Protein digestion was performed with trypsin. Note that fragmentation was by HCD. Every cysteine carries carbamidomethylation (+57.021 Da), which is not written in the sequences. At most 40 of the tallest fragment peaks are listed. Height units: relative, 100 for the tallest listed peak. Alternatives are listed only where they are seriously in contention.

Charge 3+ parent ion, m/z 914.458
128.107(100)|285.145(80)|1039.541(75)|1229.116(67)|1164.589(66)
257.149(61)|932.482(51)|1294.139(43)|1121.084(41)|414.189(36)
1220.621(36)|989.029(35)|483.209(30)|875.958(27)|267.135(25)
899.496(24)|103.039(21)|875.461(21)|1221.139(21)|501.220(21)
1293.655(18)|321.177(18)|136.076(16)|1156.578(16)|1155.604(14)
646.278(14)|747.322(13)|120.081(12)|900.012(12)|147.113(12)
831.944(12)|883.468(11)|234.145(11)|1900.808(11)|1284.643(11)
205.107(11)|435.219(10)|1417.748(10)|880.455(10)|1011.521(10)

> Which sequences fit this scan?
1. (ac)-LEESYTLNSDLARLGVQDLFNSSK: 0.99

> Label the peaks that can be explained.
128.107 (a1) | 285.145 (b2) | 1039.541 (y19++) | 1229.116 (y22++) | 1164.589 (y21++) | 257.149 (a2) | 932.482 (y17++) | 1121.084 (y20++) | 414.189 (b3) | 1220.621 (y22-NH3++) | 989.029 (y18++) | 483.209 (b4-H2O) | 875.958 (y16++ 13C) | 267.135 (b2-H2O) | 875.461 (y16++) | 501.220 (b4) | 1293.655 (y23++) | 321.177 (y3) | 136.076 (immonium Y) | 1155.604 (y21-H2O++) | 646.278 (b5-H2O) | 747.322 (b6-H2O) | 120.081 (immonium F) | 147.113 (y1) | 831.944 (y15++) | 234.145 (y2) | 1284.643 (y23-H2O++) | 435.219 (y4) | 1417.748 (y13-NH3)

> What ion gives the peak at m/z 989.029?
The ion at m/z 989.029 is y18++, corresponding to the last 18 residues (LNSDLARLGVQDLFNSSK), charge 2+.

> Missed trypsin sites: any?
1, namely after R13.